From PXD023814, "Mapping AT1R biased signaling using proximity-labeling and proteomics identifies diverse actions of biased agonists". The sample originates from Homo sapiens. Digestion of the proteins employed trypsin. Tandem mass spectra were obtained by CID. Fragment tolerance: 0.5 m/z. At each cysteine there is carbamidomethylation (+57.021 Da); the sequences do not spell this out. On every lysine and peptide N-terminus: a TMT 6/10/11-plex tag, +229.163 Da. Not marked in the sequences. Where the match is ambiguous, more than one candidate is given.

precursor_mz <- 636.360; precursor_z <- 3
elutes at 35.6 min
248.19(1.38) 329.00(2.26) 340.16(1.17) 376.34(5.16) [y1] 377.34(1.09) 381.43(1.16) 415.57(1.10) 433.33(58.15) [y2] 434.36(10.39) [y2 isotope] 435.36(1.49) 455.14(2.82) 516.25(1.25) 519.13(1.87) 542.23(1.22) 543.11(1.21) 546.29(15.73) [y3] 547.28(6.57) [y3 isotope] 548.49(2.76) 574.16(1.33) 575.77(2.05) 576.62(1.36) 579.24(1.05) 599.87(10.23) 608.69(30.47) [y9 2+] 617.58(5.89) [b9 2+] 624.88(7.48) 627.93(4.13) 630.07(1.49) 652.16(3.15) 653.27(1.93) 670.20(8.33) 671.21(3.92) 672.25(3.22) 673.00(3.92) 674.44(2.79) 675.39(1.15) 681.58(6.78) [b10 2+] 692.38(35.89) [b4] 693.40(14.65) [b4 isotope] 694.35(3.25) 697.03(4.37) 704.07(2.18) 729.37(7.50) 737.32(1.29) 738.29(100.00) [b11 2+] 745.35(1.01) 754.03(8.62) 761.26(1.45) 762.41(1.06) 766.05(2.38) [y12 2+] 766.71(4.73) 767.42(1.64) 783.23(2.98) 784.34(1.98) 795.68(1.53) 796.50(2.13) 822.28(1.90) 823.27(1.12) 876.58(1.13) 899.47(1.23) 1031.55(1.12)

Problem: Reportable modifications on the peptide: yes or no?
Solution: No modifications to list.

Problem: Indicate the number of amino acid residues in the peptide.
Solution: 13 amino acid residues.

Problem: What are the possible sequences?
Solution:
* FTTIPNQDSQLGK (0.99)

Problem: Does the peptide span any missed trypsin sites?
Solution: The peptide contains none.

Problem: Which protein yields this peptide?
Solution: DEP domain-containing protein 7 (DEPDC7, Q96QD5), residues 134 to 146.

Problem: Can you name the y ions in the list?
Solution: y1, y2, y3, y9 and y12.